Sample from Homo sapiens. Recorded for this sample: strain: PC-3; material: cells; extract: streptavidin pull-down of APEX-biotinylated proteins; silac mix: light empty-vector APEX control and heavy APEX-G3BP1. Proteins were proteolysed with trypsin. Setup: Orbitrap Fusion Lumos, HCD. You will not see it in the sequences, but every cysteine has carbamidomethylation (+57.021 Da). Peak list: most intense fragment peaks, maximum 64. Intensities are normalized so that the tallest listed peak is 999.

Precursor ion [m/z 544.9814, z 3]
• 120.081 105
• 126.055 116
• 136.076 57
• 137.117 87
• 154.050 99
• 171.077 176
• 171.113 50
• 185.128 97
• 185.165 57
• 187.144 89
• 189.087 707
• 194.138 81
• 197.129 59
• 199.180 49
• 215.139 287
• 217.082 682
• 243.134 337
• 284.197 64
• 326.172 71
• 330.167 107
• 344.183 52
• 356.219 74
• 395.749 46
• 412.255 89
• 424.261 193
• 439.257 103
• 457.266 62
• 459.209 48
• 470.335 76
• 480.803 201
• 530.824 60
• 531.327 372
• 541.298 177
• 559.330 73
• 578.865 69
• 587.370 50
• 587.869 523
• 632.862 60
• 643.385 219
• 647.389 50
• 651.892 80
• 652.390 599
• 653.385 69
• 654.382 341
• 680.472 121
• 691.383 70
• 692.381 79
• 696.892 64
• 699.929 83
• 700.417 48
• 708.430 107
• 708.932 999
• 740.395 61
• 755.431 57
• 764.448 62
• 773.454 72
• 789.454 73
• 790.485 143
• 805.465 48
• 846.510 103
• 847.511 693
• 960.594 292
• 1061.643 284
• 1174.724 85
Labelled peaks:
m/z 708.932: y12 2+
m/z 189.087: a2
m/z 847.511: y7
m/z 217.082: b2
m/z 652.390: y11 2+
m/z 587.869: y10 2+
m/z 531.327: y9 2+
m/z 654.382: y5
m/z 243.134: int. EL
m/z 960.594: y8
m/z 215.139: int. LT
m/z 1061.643: y9
m/z 643.385: y11-H2O 2+
m/z 480.803: y8 2+
m/z 424.261: y7 2+
m/z 541.298: y4
m/z 790.485: y6
m/z 330.167: b3
m/z 185.128: y1
m/z 187.144: int. LT-CO
m/z 412.255: y3
m/z 1174.724: y10
m/z 699.929: y12-H2O 2+
m/z 194.138: int. GK(+8)
m/z 356.219: int. LEL
m/z 773.454: y13 2+
m/z 326.172: int. ELT-H2O
m/z 578.865: y10-H2O 2+
m/z 284.197: y2
m/z 457.266: int. LELT
m/z 764.448: y13-H2O 2+
m/z 197.129: int. LT-H2O
m/z 344.183: int. ELT
m/z 171.113: int. LG
m/z 700.417: y12-NH3 2+
m/z 459.209: b4
m/z 395.749: y6 2+
ID: SELELTLGK(+8)LEQVR(+10)
Match probability: 99%
Alternative assignments: none close
Theoretical neutral mass: 1631.9213 Da; Matched intensity: 80%; Precursor neutral mass: 1631.922 Da